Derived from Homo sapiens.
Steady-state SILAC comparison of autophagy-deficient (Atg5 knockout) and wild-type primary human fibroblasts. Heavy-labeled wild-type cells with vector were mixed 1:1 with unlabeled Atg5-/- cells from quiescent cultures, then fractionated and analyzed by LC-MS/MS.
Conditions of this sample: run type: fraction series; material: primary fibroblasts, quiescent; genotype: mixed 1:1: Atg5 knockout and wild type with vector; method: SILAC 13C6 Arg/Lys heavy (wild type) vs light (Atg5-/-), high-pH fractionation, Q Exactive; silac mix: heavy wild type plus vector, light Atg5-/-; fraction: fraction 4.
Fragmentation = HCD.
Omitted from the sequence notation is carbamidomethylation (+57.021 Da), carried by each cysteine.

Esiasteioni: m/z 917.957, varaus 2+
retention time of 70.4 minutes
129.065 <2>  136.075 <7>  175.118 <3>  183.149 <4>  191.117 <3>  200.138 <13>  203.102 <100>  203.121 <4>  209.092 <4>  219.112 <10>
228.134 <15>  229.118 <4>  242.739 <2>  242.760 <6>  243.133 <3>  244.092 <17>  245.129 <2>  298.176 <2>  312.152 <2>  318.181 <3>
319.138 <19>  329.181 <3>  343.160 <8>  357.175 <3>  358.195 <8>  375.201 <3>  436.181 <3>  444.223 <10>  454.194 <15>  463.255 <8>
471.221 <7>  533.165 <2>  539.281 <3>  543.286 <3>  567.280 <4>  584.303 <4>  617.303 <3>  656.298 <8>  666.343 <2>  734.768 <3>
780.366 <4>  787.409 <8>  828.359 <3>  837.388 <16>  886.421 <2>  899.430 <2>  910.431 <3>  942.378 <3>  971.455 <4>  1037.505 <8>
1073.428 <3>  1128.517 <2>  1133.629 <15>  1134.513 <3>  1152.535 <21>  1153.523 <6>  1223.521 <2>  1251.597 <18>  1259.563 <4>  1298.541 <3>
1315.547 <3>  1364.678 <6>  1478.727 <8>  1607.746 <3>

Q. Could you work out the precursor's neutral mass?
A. 1833.899 Da, the result of (m/z minus 1.00728) times 2.

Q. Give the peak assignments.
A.
| m/z | ion |
|---|---|
| 129.065 | b2+ |
| 136.075 | Imm-Y |
| 244.092 | b3+ |
| 319.138 | y2+ |
| 329.181 | a4+ |
| 343.160 | internal-DLN |
| 357.175 | b4+ |
| 454.194 | b5-NH3+ |
| 471.221 | b5+ |
| 567.280 | b6-NH3+ |
| 584.303 | b6+ |
| 617.303 | y5+ |
| 666.343 | b7-NH3+ |
| 780.366 | y6+ |
| 787.409 | y14-H2O++ |
| 837.388 | y7+ |
| 1037.505 | y9+ |
| 1134.513 | y10-H2O+ |
| 1152.535 | y10+ |
| 1251.597 | y11+ |
| 1364.678 | y12+ |
| 1478.727 | y13+ |

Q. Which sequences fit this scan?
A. GADLNLVDSLGYNALHY
Confidence: 90%